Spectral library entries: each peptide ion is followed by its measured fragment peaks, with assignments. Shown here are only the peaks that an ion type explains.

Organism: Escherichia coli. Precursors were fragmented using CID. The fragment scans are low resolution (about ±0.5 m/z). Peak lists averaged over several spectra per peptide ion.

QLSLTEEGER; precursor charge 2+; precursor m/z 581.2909
(175.20 3) y(1)+, (214.10 5) a(2)+, (224.20 8) b(2)-H2O+, (242.20 5) b(2)+, (311.20 7) b(3)-H2O+
(361.30 25) y(3)+, (424.30 7) b(4)-H2O+, (425.30 7) b(4)-NH3+, (442.30 4) b(4)+, (473.20 3) y(4)-NH3+
(490.20 35) y(4)+, (491.20 7) y(4)+ iso1, (508.30 20) y(9)-H2O++, (525.30 7) b(5)-H2O+, (526.20 27) b(5)-NH3+
(527.20 8) b(5)-NH3+ iso1, (543.40 7) b(5)+, (601.30 5) y(5)-H2O+, (619.30 55) y(5)+, (620.40 10) y(5)+ iso1
(654.40 7) b(6)-H2O+, (702.30 8) y(6)-H2O+, (720.30 100) y(6)+, (721.40 24) y(6)+ iso1, (833.40 18) y(7)+
(834.30 5) y(7)+ iso1, (902.40 12) y(8)-H2O+, (920.40 82) y(8)+, (921.30 22) y(8)+ iso1, (969.40 8) b(9)-H2O+
Probability correct: 99%

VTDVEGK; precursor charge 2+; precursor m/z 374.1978
(130.10 3) y(1)-NH3+, (173.10 12) a(2)+, (186.10 3) y(2)-H2O+, (201.10 25) b(2)+, (204.10 9) y(2)+
(298.20 4) b(3)-H2O+, (333.40 4) y(3)+, (365.00 89) parent-H2O++, (387.30 2) a(4)+, (432.40 8) y(4)+
(526.20 3) b(5)-H2O+, (530.30 12) y(5)-NH3+, (544.30 7) b(5)+, (547.30 100) y(5)+, (548.20 16) y(5)+ iso1
(630.40 2) y(6)-H2O+, (648.30 36) y(6)+, (649.30 8) y(6)+ iso1
Probability correct: 99%

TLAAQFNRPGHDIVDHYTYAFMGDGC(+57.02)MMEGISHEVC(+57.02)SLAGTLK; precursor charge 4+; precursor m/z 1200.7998
(887.10 44) b(16)++, (902.50 20) b(8)+, (948.40 29) y(9)+, (1010.40 41) y(27)+++, (1056.50 28) b(10)+
(1077.70 35) y(10)+, (1126.70 36) y(21)++, (1209.80 16) b(21)++, (1265.70 32) y(23)++, (1275.00 44) b(22)++
(1301.60 48) y(12)+, (1303.70 20) b(23)++, (1308.60 33) b(12)+, (1361.30 100) b(24)++, (1382.70 61) y(25)++
(1390.60 16) y(37)+++, (1421.80 14) b(13)+, (1433.00 57) y(26)++, (1514.50 40) y(27)++ or b(41)+++, (1635.70 60) b(15)+
(1636.80 57) b(15)+ iso1, (1665.20 37) b(29)++
Probability correct: 99%

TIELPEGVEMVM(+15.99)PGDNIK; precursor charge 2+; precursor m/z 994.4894
(344.20 4) b(3)+, (374.20 3) y(3)+, (439.30 3) b(4)-H2O+, (457.20 5) b(4)+, (489.10 3) y(4)+
(625.30 9) y(6)-H2O+ or y(11)++, (643.30 100) y(6)+, (644.30 26) y(6)+ iso1, (722.30 3) b(7)-H2O+, (766.50 75) y(14)++
(772.30 4) y(7)-H2O+, (790.30 74) y(7)+, (791.30 31) y(7)+ iso1, (821.30 10) b(8)-H2O+, (822.90 53) y(15)++
(839.30 12) b(8)+, (840.30 4) b(8)+ iso1, (871.40 2) y(8)-H2O+, (887.40 16) y(16)++, (889.50 20) y(8)+
(890.50 8) y(8)+ iso1, (950.40 7) b(9)-H2O+, (951.30 3) b(9)-H2O+ iso1, (968.30 13) b(9)+, (969.30 6) b(9)+ iso1
(1020.30 10) y(9)+, (1021.20 5) y(9)+ iso1, (1081.40 5) b(10)-H2O+, (1082.30 3) b(10)-H2O+ iso1, (1099.30 7) b(10)+
(1100.30 4) b(10)+ iso1, (1131.40 7) y(10)-H2O+, (1132.30 4) y(10)-H2O+ iso1, (1149.40 38) y(10)+, (1150.40 16) y(10)+ iso1
(1180.40 17) b(11)-H2O+, (1181.40 10) b(11)-H2O+ iso1, (1198.40 24) b(11)+, (1199.40 14) b(11)+ iso1, (1248.50 5) y(11)+
(1249.60 4) y(11)+ iso1, (1305.60 12) y(12)+, (1306.50 7) y(12)+ iso1, (1327.40 18) b(12)-H2O+, (1328.40 11) b(12)-H2O+ iso1
(1345.40 51) b(12)+, (1346.40 34) b(12)+ iso1, (1434.70 3) y(13)+, (1531.70 61) y(14)+, (1532.70 44) y(14)+ iso1
(1614.50 4) b(15)+, (1644.80 4) y(15)+, (1841.80 5) b(17)+, (1842.90 5) b(17)+ iso1
Probability correct: 99%

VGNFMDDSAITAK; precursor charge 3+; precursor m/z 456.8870
(319.10 20) y(3)+, (353.30 8) y(7)++, (390.50 41) b(7)++, (401.10 10) b(4)-NH3+, (410.70 16) y(8)++
(414.30 91) y(4)-H2O+, (415.20 6) y(4)-H2O+ iso1, (418.10 45) b(4)+, (432.20 100) y(4)+, (433.50 47) b(8)++
(503.30 45) y(5)+, (504.40 6) y(5)+ iso1, (532.20 10) b(5)-NH3+, (549.20 31) b(5)+, (590.30 34) y(6)+
(606.80 31) y(11)++, (612.00 88) b(12)++, (635.30 16) y(12)++, (820.40 19) y(8)+, (937.30 26) b(9)+
Probability correct: 99%

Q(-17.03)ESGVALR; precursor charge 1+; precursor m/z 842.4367
(342.20 13) y(3)-NH3+, (367.00 19) b(4)-H2O+, (384.90 26) b(4)+, (386.00 5) b(4)+ iso1, (456.00 35) a(5)+
(484.00 49) b(5)+, (485.10 9) b(5)+ iso1, (555.10 56) b(6)+, (556.20 13) b(6)+ iso1, (602.30 100) y(6)+
(603.30 26) y(6)+ iso1, (824.30 51) parent-H2O+
Probability correct: 99%